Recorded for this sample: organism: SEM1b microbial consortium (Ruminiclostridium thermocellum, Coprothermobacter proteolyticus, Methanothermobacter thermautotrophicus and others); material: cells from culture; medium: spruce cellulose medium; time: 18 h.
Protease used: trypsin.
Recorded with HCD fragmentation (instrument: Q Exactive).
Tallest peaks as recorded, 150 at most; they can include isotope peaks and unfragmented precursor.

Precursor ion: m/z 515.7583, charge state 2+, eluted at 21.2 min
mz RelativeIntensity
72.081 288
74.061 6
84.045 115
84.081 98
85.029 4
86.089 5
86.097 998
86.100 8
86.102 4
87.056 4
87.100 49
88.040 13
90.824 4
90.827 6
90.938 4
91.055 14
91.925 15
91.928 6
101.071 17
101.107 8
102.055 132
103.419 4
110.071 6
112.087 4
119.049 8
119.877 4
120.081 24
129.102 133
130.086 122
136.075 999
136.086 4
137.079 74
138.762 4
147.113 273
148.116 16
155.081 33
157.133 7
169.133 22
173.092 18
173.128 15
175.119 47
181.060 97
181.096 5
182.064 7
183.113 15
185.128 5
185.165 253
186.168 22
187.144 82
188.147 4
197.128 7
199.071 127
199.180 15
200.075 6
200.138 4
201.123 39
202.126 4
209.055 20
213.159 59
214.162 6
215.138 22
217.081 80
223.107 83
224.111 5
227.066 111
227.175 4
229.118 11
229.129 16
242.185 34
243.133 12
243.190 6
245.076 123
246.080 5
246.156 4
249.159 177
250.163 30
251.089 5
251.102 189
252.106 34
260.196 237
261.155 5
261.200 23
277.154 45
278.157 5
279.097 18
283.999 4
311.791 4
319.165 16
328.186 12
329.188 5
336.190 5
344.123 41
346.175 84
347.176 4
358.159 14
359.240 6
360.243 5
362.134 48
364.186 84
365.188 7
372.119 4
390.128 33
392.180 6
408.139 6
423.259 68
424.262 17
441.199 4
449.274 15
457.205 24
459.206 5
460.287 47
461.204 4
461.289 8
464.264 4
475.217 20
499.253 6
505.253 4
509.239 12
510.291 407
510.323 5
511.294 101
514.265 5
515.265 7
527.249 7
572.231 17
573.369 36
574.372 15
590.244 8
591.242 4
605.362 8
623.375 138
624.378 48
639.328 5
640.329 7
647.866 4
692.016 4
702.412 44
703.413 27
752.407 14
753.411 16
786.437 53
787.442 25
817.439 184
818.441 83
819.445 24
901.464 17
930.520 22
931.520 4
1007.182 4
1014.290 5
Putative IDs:
1. EDYISYLK (prob. 99%)
PTMs: none; Calculated monoisotopic mass: 1029.5019 Da; Precursor mass error: +0.2 ppm; Explained intensity: 70%; Cleavages seen: 7 of 7; Observed mass: 1029.502 Da
Annotated peaks: 136.075 = Y immonium, 86.097 = L/I immonium, 510.291 = y4, 147.113 = y1, 260.196 = y2, 251.102 = internal SY, 249.159 = internal YI-CO, 623.375 = y5, 129.102 = y1-H2O, 102.055 = a1, 245.076 = b2, 130.086 = y1-NH3, 84.045 = E-H2O immonium, 227.066 = b2-H2O, 511.294 = y4 isotope, 84.081 = K-NH3 immonium, 346.175 = internal YIS-H2O, 364.186 = internal YIS, 223.107 = internal SY-CO, 217.081 = a2, 137.079 = Y immonium isotope, 423.259 = y3, 786.437 = y6, 624.378 = y5 isotope, 277.154 = internal YI, 201.123 = internal IS, 252.106 = internal SY isotope, 242.185 = y2-H2O, 390.128 = b3-H2O, 250.163 = internal YI-CO isotope, 787.442 = y6 isotope, 261.200 = y2 isotope, 279.097 = internal DY, 424.262 = y3 isotope, 901.464 = y7, 148.116 = y1 isotope, 173.128 = internal IS-CO, 183.113 = internal IS-H2O, 88.040 = D immonium, 590.244 = b5-H2O, 101.107 = K immonium, 605.362 = y5-H2O, 365.188 = internal YIS isotope, 527.249 = internal YISY, 392.180 = internal DYI, 408.139 = b3, 243.190 = y2-H2O isotope, 246.080 = b2 isotope, 224.111 = internal SY-CO isotope, 278.157 = internal YI isotope, 347.176 = internal YIS-H2O isotope, 202.126 = internal IS isotope, 591.242 = b5-H2O isotope
Probable second peptide in the scan: VLDELTLAR/2 at m/z 515.30, with 175.119 = y1, 213.159 = b2, 246.156 = y2, 328.186 = b3, 359.240 = y3, 460.287 = y4, 573.369 = y5, 702.412 = y6, 817.439 = y7, 930.520 = y8